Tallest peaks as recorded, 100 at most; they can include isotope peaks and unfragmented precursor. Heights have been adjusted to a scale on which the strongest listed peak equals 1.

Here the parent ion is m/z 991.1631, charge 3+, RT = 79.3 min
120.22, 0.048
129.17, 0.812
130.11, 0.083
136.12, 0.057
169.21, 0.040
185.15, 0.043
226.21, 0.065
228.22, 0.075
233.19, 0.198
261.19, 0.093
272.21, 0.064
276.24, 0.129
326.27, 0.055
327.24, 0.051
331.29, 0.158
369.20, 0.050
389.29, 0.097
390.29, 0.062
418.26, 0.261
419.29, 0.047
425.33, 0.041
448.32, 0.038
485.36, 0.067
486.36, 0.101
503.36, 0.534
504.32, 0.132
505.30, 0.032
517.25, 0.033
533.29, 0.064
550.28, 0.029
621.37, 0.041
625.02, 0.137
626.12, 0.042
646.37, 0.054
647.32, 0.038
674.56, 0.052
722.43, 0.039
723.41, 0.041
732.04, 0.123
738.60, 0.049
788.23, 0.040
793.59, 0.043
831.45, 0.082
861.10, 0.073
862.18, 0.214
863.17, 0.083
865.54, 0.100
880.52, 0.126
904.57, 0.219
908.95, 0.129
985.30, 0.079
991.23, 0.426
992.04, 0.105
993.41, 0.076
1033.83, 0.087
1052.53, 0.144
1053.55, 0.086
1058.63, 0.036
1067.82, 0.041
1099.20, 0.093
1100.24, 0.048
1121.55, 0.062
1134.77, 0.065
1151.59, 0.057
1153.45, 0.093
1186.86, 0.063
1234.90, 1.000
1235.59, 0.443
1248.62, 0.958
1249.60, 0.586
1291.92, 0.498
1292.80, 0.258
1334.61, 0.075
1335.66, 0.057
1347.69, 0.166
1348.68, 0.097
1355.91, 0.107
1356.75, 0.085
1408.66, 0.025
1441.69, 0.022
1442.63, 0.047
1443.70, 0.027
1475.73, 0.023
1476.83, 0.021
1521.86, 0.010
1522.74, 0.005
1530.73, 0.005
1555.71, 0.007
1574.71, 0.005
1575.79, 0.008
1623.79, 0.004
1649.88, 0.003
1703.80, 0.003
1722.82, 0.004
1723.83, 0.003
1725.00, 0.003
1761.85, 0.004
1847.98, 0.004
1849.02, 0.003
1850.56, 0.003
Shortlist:
1. NGSETQTLVTLHNNNGTKISTWADEIK (confidence 80%)
Precursor neutral mass: 2970.467 Da
Ion assignments: 129.17 -> y1-H2O, 389.29 -> y3, 486.36 -> y4-H2O, 646.37 -> y11(2+), 732.04 -> y13(2+), 831.45 -> b8, 985.30 -> precursor-H2O(3+), 1234.90 -> b23(2+), 1291.92 -> y11, 1347.69 -> b25-H2O(2+), 1623.79 -> b15

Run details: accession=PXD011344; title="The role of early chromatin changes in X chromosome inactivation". In terms of species, the sample is from Mus musculus. Conditions of this sample: strain: TX1072 female embryonic stem cell line or derived clone; material: embryonic stem cell nuclear extract; extract: anti-FLAG immunoprecipitation, on-bead digest. Proteolysis was carried out with trypsin. Instrument: Orbitrap Fusion (fragmentation by HCD). MS2 resolution: low (0.5 m/z tolerance).